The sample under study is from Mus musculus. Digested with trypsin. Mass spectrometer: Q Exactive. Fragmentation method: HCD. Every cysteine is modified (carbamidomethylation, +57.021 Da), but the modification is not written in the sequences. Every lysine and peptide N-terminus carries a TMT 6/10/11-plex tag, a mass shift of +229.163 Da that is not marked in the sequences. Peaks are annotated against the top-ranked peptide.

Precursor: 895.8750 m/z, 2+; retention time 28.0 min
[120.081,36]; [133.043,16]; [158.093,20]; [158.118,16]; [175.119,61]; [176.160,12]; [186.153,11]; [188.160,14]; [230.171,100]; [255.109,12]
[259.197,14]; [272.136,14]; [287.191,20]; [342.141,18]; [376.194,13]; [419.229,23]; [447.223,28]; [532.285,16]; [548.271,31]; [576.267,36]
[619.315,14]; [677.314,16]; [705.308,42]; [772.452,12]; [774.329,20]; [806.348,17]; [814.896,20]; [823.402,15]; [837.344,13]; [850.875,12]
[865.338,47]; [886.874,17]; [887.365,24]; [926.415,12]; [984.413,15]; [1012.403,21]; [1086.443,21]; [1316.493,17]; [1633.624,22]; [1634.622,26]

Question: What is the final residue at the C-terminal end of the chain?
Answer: R, arginine.

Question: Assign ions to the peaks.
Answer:
m/z 175.119: y1
m/z 376.194: y3
m/z 532.285: y5
m/z 619.315: y6
m/z 926.415: y8
m/z 1086.443: y9
m/z 287.191: b1
m/z 447.223: b2
m/z 576.267: b3
m/z 705.308: b4
m/z 865.338: b5
m/z 1012.403: b6
m/z 1316.493: b9
m/z 158.093: y1-NH3
m/z 272.136: y2-NH3
m/z 259.197: a1
m/z 419.229: a2
m/z 548.271: a3
m/z 677.314: a4
m/z 837.344: a5
m/z 984.413: a6
m/z 886.874: precursor-H2O 2+
m/z 887.365: precursor-NH3 2+
m/z 120.081: F immonium
m/z 133.043: C(cam) immonium
m/z 230.171: cleaved tag

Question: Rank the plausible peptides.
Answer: GCEECFCSGVSNR (confidence 99%)

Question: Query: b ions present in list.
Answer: b1, b2, b3, b4, b5, b6 and b9.

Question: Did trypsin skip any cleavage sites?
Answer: No missed cleavages.

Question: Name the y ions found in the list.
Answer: y1, y3, y5, y6, y8 and y9.

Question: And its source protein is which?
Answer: Laminin subunit alpha-2 (Lama2, Q60675), residues 510 to 522.